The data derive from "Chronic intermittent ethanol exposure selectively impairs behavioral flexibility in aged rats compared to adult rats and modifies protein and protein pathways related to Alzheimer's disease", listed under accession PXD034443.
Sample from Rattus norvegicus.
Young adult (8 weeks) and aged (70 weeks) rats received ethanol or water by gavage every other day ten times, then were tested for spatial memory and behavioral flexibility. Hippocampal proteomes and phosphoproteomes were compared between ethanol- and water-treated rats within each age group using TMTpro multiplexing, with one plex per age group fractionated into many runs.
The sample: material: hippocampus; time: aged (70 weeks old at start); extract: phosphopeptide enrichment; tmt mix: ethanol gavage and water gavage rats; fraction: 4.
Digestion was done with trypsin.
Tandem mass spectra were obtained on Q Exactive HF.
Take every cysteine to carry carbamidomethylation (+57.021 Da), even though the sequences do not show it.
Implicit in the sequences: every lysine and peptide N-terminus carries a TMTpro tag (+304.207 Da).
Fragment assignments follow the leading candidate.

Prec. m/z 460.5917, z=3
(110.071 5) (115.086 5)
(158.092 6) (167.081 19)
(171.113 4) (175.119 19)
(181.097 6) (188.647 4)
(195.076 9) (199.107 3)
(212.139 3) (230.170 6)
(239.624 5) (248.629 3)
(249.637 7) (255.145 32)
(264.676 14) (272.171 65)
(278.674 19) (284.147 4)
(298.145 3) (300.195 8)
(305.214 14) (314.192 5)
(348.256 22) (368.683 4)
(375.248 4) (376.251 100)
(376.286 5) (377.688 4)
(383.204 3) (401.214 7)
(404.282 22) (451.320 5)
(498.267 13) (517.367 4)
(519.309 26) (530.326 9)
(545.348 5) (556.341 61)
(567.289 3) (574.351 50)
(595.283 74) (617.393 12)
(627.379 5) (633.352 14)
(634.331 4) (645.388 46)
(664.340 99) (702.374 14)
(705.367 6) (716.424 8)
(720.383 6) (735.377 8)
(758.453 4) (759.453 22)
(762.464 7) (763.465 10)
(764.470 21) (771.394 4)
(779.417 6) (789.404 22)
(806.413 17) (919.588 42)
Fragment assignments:
ion	m/z
y1 +R	175.12
y2 +P	272.17
y3 +E	401.21
y4 +P	498.27
y4 2+	249.64
y5 +S[Dehydrated]	567.29
y5 2+	284.15
y6 +P	664.34
y7 +A	735.38
y8 +A	806.41
b1 +A	376.25
b3 +PT	574.35
b4 +A	645.39
b5 +A	716.42
y1-NH3	158.09
y2-NH3	255.15
y3-H2O	383.20
b3-H2O	556.34
b4-H2O	627.38
a1	348.26
a4	617.39
PS[Dehydrated] internal	167.08
PT-CO internal	171.11
PT-H2O internal	181.10
PT internal	199.11
whole tag	305.21
Sequences that fit: {"APTAAPS[Dehydrated]PEPR": 0.90}
Matched intensity: 59% | Bonds covered: 9 of 10 | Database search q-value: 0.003 | Neutral mass: 1378.753 Da | Order not shown by the fragments: P2-T3